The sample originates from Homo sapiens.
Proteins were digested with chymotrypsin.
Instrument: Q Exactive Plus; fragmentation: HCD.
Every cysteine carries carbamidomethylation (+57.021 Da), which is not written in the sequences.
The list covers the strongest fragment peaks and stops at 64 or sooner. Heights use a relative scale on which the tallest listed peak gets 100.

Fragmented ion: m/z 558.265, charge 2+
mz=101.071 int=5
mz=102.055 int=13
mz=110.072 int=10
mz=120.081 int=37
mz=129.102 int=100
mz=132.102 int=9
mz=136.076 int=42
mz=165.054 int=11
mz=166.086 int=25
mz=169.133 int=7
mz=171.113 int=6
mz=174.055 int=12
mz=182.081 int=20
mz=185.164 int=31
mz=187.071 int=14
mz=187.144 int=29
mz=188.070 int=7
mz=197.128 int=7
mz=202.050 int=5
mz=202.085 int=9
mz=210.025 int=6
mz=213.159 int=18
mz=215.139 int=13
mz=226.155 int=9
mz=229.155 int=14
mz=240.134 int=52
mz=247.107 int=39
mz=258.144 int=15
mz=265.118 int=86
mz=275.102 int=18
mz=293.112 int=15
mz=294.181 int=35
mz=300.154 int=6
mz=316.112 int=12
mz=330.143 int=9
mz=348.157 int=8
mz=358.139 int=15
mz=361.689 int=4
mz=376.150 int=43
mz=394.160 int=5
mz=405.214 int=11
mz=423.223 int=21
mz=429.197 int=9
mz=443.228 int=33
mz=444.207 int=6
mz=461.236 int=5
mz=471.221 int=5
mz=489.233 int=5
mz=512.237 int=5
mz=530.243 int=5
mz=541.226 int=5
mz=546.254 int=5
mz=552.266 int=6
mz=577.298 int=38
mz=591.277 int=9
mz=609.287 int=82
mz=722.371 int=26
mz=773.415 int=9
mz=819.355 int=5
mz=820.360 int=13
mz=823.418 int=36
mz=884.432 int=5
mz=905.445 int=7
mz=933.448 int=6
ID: EYTLGEEKF
Chance of being right: 99%
Also possible: none close
Modifications: none; Calculated mass: 1114.5183 Da; Order not fixed by the main ion series: E1-Y2
Peak labels: 166.086 -> y1; 294.181 -> y2; 423.223 -> y3; 552.266 -> y4; 609.287 -> y5; 722.371 -> y6; 361.689 -> y6(2+); 823.418 -> y7; 293.112 -> b2; 394.160 -> b3; 405.214 -> y3-H2O; 591.277 -> y5-H2O; 275.102 -> b2-H2O; 376.150 -> b3-H2O; 489.233 -> b4-H2O; 546.254 -> b5-H2O; 102.055 -> a1; 265.118 -> a2; 171.113 -> int(LG); 187.071 -> int(GE); 187.144 -> int(TL-CO); 197.128 -> int(TL-H2O); 215.139 -> int(TL); 240.134 -> int(EK-H2O); 258.144 -> int(EK); 300.154 -> int(LGE); 316.112 -> int(GEE); 429.197 -> int(LGEE); 444.207 -> int(GEEK); 120.081 -> immonium F; 136.076 -> immonium Y